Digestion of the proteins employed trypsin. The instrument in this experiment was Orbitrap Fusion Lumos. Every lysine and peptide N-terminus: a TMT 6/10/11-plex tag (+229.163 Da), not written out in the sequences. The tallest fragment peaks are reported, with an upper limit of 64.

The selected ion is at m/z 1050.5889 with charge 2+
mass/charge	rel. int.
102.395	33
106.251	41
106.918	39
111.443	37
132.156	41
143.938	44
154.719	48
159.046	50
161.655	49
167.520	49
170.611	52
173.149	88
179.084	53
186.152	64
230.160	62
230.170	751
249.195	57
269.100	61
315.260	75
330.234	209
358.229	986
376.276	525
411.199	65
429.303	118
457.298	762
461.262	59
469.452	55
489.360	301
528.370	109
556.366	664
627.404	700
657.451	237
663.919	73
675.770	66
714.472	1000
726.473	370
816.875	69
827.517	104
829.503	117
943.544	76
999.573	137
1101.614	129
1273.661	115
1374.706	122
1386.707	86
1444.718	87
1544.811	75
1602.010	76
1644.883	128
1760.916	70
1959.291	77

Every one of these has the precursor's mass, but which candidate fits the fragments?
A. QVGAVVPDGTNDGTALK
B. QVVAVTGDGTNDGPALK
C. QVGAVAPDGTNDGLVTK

QVVAVTGDGTNDGPALK (B). Count the b and y ions that match: 4 for A, 18 for B and 3 for C.

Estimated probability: 0.99
Interpreted peaks: 230.170: cleaved tag | 330.234: a1+ | 358.229: b1+ | 376.276: y1+ | 429.303: a2+ | 457.298: b2+ | 489.360: y2+ | 528.370: a3+ | 556.366: b3+ | 627.404: b4+ | 657.451: y4+ | 714.472: y5+ | 726.473: b5+ | 827.517: b6+ | 829.503: y6+ | 943.544: y7+ | 999.573: b8+ | 1101.614: y9+ | 1273.661: y11+ | 1374.706: y12+ | 1386.707: b12+ | 1544.811: y14+